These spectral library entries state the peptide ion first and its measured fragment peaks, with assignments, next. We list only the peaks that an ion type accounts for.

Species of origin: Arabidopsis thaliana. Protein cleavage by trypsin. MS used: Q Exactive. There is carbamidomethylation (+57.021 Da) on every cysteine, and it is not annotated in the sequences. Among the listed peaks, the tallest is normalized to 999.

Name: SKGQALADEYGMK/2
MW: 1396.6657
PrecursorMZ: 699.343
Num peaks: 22
104.053 28 M immonium
129.102 999 y1-H2O
130.086 80 y1-NH3
136.075 55 Y immonium
147.113 127 y1
186.088 32 internal-GQ
198.123 38 b2-H2O
199.107 23 b2-NH3
216.134 132 b2
255.145 28 b3-H2O
257.124 60 internal-GQA
273.155 14 b3
278.152 44 y2
300.155 70 internal-LAD
335.174 109 y3
498.237 122 y4
627.280 78 y5
742.308 62 y6
813.344 107 y7
926.427 60 y8
997.468 100 y9
1182.544 121 y11
Conf.: 99%

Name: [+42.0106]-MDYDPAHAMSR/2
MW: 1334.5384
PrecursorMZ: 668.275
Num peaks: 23
104.053 183 M immonium
110.071 400 H immonium
136.076 827 Y immonium
141.102 36 internal-PA-CO
146.063 247 a1
169.096 33 internal-PA
174.058 354 b1
175.119 298 y1
209.104 64 internal-AH
251.102 356 internal-DY-CO
279.097 166 internal-DY
289.084 160 b2
301.147 219 y5²⁺
306.157 52 internal-PAH
336.665 67 y6²⁺
385.191 190 y7²⁺
393.191 76 y3
394.123 76 internal-DYD
464.229 307 y4
601.288 224 y5
672.324 121 y6
769.375 999 y7
884.404 132 y8
Conf.: 99%

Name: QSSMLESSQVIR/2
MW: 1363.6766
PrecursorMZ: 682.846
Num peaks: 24
101.071 282 a1
104.053 118 M immonium
175.119 504 y1
188.102 181 a2
198.087 289 b2-H2O
199.071 148 b2-NH3
215.138 30 internal-LE-CO
216.098 745 b2
243.134 27 internal-LE
285.118 269 b3-H2O
286.101 53 b3-NH3
288.202 99 y2
303.130 157 b3
416.161 29 b4-H2O
417.140 61 b4-NH3
602.364 154 y5
673.841 114 p-H2O²⁺
689.392 802 y6
800.424 100 y7-H2O
818.434 999 y7
931.516 553 y8
1062.566 176 y9
1149.592 442 y10
1236.630 67 y11
Conf.: 99%